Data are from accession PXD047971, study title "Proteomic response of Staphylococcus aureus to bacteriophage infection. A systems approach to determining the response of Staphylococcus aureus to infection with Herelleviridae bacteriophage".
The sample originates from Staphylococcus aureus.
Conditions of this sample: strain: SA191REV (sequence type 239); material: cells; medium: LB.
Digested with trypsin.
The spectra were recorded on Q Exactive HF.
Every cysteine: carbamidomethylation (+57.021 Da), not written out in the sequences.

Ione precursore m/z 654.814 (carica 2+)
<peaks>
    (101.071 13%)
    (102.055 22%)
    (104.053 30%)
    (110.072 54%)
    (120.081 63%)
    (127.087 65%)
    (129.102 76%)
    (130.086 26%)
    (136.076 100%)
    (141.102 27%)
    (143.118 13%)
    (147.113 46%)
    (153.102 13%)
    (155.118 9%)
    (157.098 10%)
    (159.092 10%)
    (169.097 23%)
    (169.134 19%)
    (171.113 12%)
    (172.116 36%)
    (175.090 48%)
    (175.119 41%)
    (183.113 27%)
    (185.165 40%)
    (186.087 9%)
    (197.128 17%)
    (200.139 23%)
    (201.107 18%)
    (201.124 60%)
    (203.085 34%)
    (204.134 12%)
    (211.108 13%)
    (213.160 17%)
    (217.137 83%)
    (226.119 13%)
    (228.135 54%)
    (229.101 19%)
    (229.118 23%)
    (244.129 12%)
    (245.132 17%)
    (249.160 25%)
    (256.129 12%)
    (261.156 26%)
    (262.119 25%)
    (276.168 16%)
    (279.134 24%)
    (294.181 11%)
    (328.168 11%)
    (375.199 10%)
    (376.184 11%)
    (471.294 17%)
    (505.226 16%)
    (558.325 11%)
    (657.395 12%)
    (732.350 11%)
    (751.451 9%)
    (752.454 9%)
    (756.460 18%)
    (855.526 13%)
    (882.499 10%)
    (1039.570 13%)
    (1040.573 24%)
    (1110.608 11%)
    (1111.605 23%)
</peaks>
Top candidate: AMLNFNIEDNK, high
Modifications: none
Elemental formula: C56H89N15O19S
Theoretical neutral mass: 1307.6180 Da
Explained intensity: 26%
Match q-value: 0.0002
Precursor neutral mass: 1307.613 Da
Order taken from the database: A1-M2, L3-F5, N6-I7
Annotated peaks: y1-H2O 129.102 | imm. F 120.081 | a2 175.090 | y1 147.113 | b2 203.085 | imm. M 104.053 | y1-NH3 130.086 | y2 261.156 | imm. E 102.055 | y4 505.226 | y2-NH3 244.129 | y3 376.184 | y6 732.350